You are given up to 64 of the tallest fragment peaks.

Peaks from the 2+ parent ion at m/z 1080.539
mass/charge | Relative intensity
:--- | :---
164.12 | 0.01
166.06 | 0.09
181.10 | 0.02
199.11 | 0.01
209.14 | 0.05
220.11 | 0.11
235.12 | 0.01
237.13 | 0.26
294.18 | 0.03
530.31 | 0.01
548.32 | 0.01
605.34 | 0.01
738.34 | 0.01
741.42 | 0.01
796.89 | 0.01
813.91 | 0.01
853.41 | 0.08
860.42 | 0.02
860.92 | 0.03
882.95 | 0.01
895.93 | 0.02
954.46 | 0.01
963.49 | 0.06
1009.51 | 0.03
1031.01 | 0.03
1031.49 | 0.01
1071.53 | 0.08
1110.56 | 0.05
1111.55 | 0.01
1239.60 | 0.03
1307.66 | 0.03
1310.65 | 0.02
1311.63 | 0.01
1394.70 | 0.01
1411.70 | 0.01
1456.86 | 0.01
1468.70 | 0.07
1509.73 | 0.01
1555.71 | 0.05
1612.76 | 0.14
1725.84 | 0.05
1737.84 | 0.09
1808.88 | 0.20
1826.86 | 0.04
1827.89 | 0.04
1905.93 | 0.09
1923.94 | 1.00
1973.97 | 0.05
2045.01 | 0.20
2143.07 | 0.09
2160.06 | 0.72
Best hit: VHPTLGSGTAETRPPENTQAP - very high
PTMs: none | Chemical formula: C91H146N28O33 | Calculated monoisotopic mass: 2159.0607 Da | Matched intensity: 84% | Backbone bonds with an ion: 15 of 20 | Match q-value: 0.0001
Explained peaks:
1923.94 y(19)
2160.06 prec
237.13 b(2)
1808.88 y(18)-H2O
2045.01 b(20)
1612.76 y(16)
1905.93 y(19)-H2O
853.41 y(8)
1071.53 prec-H2O 2+
1468.70 y(14)
1555.71 y(15)
1110.56 y(10)
1725.84 y(17)
209.14 a(2)
1973.97 b(19)
1827.89 b(18)-H2O
1826.86 y(18)
1307.66 b(13)
1239.60 y(11)
1031.01 y(20) 2+
1009.51 y(9)
181.10 internal PT-H2O
1310.65 y(12)
548.32 b(5)
605.34 b(6)
235.12 internal HP
530.31 b(5)-H2O
1411.70 y(13)
199.11 internal PT
738.34 y(7)-H2O

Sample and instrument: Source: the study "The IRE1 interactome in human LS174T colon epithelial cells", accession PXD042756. Organism(s): Homo sapiens. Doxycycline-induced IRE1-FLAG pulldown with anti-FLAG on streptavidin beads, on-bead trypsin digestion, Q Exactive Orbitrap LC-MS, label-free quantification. Enzyme: trypsin. Recorded on Q Exactive. Peaks come from MaxQuant's processed lists, in which most multiply charged fragments are given as 1+.